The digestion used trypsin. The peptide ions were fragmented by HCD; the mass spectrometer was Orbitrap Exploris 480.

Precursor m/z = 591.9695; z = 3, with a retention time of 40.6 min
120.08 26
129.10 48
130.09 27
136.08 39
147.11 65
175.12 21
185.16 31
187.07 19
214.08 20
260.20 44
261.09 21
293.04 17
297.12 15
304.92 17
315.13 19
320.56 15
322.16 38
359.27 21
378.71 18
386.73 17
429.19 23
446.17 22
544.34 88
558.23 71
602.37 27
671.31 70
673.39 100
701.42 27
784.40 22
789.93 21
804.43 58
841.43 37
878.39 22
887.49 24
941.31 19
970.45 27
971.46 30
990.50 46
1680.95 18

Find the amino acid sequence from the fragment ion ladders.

Since the precursor at m/z 591.9695 has charge 3+, its neutral mass is 1772.887 Da.

y ladder, starting at 19.018 for water plus a proton, read from the C-terminus:
y1 147.11: +128.09 = K
y2 260.20: +113.09 = L/I
y3 359.27: +99.07 = V
y5 544.34: +185.07 = a gap that may be A + N, or G + Q (this step gives no order)
y6 673.39: +129.05 = E
y7 804.43: +131.04 = M
y 990.50: +186.07 = a gap that may be W, or A + D, or E + G (this step gives no order)
Gap from the last y ion to MH+: 783.39 = an open gap

b ladder from the N-terminus, baseline proton = 1.007:
b 429.19: +428.18 = an open gap
b 558.23: +129.04 = E
b 671.31: +113.08 = L/I
b 784.40: +113.09 = L/I
b 841.43: +57.03 = G
b 970.45: +129.02 = E

Sequence with mass gaps: <gap 428.18>ELLGEME<gap 185.07>VLK. Mass does not tell L from I, so L stands for either.

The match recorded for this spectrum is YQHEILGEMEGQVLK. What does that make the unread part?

YQH weighs 428.181, for the gap of 428.18.
GQ weighs 185.080, for the gap of 185.07.
Peptide mass: 1772.877 Da (calculated).

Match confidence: 90%
Peak identities: 147.11 (y1), 260.20 (y2), 359.27 (y3), 544.34 (y5), 673.39 (y6), 804.43 (y7), 990.50 (y9), 429.19 (b3), 558.23 (b4), 671.31 (b5), 784.40 (b6), 841.43 (b7), 970.45 (b8), 129.10 (y1-H2O), 130.09 (y1-NH3), 187.07 (internal-GE), 261.09 (internal-EM), 315.13 (internal-EGQ), 446.17 (internal-MEGQ), 136.08 (Y immonium), 971.46 (b8 iso1)